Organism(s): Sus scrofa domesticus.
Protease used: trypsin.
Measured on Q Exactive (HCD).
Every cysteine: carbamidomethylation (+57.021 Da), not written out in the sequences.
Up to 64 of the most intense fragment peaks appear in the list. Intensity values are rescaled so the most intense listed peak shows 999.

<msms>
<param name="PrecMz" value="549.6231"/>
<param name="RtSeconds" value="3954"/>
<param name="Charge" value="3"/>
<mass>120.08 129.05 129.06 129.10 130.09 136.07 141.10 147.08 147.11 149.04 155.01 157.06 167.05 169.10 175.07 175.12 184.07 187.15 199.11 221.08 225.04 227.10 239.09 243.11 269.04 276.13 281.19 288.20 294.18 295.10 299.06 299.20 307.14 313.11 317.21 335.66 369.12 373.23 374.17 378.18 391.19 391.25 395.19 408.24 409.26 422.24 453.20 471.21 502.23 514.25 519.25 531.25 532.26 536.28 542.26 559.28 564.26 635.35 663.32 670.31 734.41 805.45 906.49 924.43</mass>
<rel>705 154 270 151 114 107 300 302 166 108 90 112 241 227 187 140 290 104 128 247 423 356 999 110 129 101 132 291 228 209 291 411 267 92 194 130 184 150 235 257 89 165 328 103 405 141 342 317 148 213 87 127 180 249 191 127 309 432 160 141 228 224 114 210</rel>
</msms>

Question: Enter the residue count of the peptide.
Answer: 16 residues in total.

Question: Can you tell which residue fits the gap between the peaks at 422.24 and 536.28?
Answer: The two peaks differ by 114.04; this matches asparagine (N), residue mass 114.04.

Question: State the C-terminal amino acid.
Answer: Lysine, written K.

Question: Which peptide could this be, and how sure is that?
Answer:
- PAPEFQATAVVNGAFK (prob. 99%)

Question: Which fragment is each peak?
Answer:
147.11: y(1)
294.18: y(2)
422.24: y(4)
536.28: y(5)
635.35: y(6)
734.41: y(7)
805.45: y(8)
906.49: y(9)
169.10: b(2)
395.19: b(4)
542.26: b(5)
670.31: b(6)
129.10: y(1)-H2O
130.09: y(1)-NH3
519.25: y(5)-NH3
141.10: a(2)
243.11: internal-NGA
276.13: internal-GAF
374.17: internal-PEF
502.23: internal-PEFQ
120.08: immonium F

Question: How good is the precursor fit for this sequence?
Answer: The theoretical m/z is 549.6227, which gives an error of +0.6 ppm.